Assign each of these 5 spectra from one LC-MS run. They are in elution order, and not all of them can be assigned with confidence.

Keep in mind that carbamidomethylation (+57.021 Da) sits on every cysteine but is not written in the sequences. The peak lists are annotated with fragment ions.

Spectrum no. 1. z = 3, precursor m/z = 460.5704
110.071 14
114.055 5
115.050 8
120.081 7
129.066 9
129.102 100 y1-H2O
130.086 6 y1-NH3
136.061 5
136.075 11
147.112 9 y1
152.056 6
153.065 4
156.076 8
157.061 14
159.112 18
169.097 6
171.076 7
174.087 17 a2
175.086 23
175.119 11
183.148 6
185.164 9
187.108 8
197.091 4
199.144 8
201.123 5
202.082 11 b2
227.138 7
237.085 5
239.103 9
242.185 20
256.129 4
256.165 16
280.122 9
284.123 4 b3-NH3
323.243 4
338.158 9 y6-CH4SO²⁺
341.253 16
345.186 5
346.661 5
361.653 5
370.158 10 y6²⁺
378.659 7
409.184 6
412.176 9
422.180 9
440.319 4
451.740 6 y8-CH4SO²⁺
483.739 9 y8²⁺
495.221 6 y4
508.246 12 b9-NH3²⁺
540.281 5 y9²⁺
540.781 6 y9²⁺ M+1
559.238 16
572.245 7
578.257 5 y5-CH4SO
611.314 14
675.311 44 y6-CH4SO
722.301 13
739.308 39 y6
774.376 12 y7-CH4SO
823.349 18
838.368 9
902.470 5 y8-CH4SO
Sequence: NSVIKVPM(ox)M(ox)NSK 0.99

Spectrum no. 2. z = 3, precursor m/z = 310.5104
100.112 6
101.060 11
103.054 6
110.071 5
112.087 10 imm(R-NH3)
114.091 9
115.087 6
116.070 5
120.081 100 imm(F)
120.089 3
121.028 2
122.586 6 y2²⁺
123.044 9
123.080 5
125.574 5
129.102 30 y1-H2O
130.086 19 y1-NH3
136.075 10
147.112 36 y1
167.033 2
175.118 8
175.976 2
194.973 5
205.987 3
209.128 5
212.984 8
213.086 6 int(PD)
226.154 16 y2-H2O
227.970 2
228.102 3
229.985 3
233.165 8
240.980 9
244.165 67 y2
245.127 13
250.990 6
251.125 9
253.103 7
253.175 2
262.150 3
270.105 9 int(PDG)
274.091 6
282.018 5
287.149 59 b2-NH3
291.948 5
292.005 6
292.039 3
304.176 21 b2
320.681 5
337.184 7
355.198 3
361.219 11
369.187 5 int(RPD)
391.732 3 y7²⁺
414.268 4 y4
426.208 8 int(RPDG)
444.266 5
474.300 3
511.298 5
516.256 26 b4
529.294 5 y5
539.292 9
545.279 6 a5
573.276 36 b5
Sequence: FRPDGLPK 0.99

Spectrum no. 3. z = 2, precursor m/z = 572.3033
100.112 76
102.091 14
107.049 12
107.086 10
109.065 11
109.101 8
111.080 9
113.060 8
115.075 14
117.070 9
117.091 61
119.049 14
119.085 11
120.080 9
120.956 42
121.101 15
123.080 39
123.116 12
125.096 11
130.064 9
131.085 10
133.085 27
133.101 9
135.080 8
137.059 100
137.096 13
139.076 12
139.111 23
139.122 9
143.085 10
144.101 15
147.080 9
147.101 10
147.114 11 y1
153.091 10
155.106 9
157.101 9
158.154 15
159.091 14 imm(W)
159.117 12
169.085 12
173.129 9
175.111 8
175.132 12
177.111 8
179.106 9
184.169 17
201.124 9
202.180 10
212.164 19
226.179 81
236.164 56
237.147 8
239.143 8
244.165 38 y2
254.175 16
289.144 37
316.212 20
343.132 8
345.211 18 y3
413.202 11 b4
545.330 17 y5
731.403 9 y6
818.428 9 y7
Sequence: (pyro)-QTLSWTVTPK 0.90

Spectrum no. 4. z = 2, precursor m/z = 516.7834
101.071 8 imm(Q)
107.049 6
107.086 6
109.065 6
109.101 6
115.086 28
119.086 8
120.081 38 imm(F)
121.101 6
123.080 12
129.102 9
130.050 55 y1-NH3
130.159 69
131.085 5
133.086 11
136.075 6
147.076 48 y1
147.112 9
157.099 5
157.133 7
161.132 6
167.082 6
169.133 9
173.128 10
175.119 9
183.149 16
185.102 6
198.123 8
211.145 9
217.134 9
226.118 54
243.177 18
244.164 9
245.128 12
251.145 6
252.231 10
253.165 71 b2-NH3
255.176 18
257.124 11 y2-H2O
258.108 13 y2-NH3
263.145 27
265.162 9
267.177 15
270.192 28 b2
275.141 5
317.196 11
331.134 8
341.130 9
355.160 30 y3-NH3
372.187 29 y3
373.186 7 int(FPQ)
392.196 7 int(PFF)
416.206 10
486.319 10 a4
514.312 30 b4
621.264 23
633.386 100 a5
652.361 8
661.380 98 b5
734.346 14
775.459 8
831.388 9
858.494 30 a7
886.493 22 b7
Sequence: IRPFFPQQ 0.95

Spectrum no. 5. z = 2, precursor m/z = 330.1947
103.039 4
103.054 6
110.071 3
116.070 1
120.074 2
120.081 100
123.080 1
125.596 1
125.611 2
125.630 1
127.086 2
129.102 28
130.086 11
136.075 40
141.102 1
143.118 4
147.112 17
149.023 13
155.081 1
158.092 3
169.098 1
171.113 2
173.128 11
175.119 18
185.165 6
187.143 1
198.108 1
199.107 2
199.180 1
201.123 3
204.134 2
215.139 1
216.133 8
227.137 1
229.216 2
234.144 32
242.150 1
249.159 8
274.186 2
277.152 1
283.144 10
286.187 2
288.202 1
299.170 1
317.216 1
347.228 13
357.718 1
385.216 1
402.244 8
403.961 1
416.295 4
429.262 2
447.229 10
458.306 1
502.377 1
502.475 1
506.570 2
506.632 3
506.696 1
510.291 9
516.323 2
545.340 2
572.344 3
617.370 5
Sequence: no confident match

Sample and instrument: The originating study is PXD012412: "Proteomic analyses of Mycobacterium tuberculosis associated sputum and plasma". Organisms in this study: Mycobacterium tuberculosis and Homo sapiens. Experimental condition: material: blood plasma; extract: FASP tryptic digest. Proteins were proteolysed with trypsin. Acquisition details: instrument Q Exactive, fragmentation HCD.